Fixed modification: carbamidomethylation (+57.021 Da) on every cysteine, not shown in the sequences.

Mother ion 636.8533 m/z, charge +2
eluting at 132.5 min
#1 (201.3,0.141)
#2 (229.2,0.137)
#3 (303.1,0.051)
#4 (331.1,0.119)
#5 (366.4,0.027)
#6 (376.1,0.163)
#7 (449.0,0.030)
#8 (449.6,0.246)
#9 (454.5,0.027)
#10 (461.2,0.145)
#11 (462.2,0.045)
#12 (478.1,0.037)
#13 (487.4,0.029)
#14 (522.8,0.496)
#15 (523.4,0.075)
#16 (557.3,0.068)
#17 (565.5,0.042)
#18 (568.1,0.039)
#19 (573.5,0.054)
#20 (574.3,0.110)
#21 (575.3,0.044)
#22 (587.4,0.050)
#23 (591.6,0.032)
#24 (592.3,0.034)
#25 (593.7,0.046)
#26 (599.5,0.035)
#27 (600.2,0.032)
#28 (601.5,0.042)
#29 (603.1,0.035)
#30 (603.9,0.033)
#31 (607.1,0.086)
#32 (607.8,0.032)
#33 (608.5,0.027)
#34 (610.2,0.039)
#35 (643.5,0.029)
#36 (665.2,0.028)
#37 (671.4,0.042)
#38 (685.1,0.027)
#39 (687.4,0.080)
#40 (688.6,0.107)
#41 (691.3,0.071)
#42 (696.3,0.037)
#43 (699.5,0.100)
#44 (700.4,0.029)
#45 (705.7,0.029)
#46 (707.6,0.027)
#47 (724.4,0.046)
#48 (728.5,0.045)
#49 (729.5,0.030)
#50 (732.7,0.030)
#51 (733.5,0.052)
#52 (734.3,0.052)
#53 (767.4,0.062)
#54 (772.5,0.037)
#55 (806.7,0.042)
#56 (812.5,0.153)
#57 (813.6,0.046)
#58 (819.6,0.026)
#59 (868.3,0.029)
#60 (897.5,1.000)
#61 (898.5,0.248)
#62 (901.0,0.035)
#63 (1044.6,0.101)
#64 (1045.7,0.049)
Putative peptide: DLFPILLSAHF, probability 99%
Modified residues: none
Elemental formula: C63H93N13O15
Matched intensity: 64%
Cleavages seen: 6 of 10
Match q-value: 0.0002
Ion assignments:
201.3	a2
229.2	b2
303.1	y2
376.1	b3
449.6	y8++
461.2	y4
462.2	y4 isotope
522.8	y9++
574.3	y5
575.3	y5 isotope
671.4	a6
687.4	y6
699.5	b6
700.4	b6 isotope
812.5	b7
813.6	b7 isotope
897.5	y8
898.5	y8 isotope
1044.6	y9
1045.7	y9 isotope

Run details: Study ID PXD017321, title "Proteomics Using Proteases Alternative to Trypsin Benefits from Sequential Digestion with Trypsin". The biological source of the sample is Schizosaccharomyces pombe OY26. Conditions of this sample: strain: oy26; material: whole cell lysate; extract: in-gel digest with AspN. Proteins were subjected to digestion with Asp-N. MS instrument: LTQ Orbitrap Elite | fragmentation: CID. Low-resolution MS/MS; allow 0.5 m/z on fragment masses.